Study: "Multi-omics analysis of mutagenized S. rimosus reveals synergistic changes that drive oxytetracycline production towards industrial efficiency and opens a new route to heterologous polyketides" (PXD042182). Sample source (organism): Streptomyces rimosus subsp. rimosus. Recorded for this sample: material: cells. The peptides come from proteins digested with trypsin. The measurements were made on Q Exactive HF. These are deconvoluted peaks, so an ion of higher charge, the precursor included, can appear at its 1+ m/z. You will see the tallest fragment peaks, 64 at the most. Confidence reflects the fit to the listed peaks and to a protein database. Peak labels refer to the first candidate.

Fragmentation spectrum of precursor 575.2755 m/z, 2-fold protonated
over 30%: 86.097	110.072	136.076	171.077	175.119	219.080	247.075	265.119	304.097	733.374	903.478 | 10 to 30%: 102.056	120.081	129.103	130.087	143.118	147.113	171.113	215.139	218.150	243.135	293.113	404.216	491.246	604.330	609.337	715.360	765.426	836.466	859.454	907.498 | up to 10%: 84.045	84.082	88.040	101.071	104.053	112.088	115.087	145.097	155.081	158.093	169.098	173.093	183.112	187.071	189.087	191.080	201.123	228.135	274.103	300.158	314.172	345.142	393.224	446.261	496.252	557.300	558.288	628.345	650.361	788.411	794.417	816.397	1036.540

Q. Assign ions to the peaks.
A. 147.11: y1, 218.15: y2, 404.22: y4, 491.25: y5, 604.33: y6, 733.37: y7, 903.48: y9, 247.08: b2, 304.10: b3, 129.10: y1-H2O, 130.09: y1-NH3, 201.12: y2-NH3, 715.36: y7-H2O, 88.04: a1, 219.08: a2, 143.12: internal GI-CO, 171.11: internal GI, 187.07: internal GE, 215.14: internal IE-CO, 243.14: internal IE, 274.10: internal SGE, 300.16: internal GIE, 345.14: internal SGEA, 84.05: imm. E-H2O, 84.08: imm. K-NH3, 86.10: imm. L/I, 102.06: imm. E, 104.05: imm. M

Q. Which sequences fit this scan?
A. DMGIELSGEAK 99%